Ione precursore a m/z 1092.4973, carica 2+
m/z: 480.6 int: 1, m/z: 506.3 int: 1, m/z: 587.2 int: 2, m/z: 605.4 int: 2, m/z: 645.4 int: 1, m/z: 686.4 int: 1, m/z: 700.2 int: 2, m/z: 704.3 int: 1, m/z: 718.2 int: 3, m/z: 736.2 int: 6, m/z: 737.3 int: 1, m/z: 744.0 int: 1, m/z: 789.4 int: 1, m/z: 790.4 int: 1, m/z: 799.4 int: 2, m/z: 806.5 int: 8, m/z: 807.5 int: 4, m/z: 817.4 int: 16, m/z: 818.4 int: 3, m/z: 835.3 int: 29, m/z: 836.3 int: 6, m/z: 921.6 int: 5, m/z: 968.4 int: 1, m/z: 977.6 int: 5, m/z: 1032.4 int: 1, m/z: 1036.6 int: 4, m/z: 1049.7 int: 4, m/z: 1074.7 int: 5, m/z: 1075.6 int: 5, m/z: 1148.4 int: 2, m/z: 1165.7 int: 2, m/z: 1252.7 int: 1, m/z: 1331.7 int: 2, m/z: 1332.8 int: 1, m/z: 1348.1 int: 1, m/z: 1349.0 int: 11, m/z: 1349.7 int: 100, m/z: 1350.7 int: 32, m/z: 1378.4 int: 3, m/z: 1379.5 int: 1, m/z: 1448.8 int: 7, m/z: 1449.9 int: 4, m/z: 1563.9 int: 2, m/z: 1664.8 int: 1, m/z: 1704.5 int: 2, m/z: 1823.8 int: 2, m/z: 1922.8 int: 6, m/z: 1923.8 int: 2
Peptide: MVC(+57.02)ETDVPSEDDPTQLVSR(+6.02) (99%)
Modifications: carbamidomethylation on C3 and a heavy SILAC label on R19 | Elemental formula: C82[13C]6H144N24O36S2 | Calculated mass: 2182.9818 Da | Cleavages seen: 7 of 18 | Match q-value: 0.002 | From protein: DNA-directed RNA polymerase II subunit RPB1 (RPO21, P04050) | Protein positions: 146-164 | Neutral mass: 2182.980 Da
Assignments:
| m/z | ion |
|---|---|
| 718.2 | b6-H2O |
| 736.2 | b6 |
| 737.3 | b6 isotope |
| 806.5 | y7 |
| 817.4 | b7-H2O |
| 818.4 | b7-H2O isotope |
| 835.3 | b7 |
| 836.3 | b7 isotope |
| 921.6 | y8 |
| 977.6 | y17++ |
| 1036.6 | y9 |
| 1331.7 | y12-H2O |
| 1349.7 | y12 |
| 1350.7 | y12 isotope |
| 1378.4 | b12 |
| 1379.5 | b12 isotope |
| 1448.8 | y13 |
| 1449.9 | y13 isotope |
| 1563.9 | y14 |

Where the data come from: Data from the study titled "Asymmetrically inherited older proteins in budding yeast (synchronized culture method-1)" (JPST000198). The specimen is from Saccharomyces cerevisiae. Sample details: material: mother cells; treatment: alpha-factor synchronization; time: one cell cycle after G1 release; fraction: fraction 1. Peptides were produced with trypsin as the protease. Spectra from LTQ Orbitrap. Fragment m/z values are accurate only to about 0.5.